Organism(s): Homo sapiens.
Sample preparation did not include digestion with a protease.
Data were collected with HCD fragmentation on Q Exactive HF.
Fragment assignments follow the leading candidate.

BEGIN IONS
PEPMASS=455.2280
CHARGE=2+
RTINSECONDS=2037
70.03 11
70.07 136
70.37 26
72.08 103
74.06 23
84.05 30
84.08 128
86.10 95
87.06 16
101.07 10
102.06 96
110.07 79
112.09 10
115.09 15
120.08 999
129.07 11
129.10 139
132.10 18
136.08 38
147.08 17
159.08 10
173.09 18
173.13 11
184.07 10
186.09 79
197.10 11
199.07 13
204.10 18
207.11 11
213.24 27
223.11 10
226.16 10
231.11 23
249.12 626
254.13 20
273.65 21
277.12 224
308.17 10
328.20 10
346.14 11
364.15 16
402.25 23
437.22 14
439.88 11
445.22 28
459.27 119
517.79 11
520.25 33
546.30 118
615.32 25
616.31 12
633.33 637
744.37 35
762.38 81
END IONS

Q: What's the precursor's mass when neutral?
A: The expression (m/z − 1.00728) × 2 evaluates to 908.441 Da.

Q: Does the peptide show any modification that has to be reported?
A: Modifications to report: none.

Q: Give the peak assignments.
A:
132.10  y1 +L
402.25  y4 +GRG
459.27  y5 +G
546.30  y6 +S
273.65  y6++
633.33  y7 +S
762.38  y8 +E
277.12  b2 +FE
364.15  b3 +S
328.20  y3-NH3
615.32  y7-H2O
616.31  y7-NH3
308.17  y7-H2O++
744.37  y8-H2O
346.14  b3-H2O
249.12  a2
84.05  immonium E-H2O
86.10  immonium L/I
102.06  immonium E
112.09  immonium R-NH3
120.08  immonium F

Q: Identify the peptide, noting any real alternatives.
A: FESSGGRGL 99%

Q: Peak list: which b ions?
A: b2 and b3.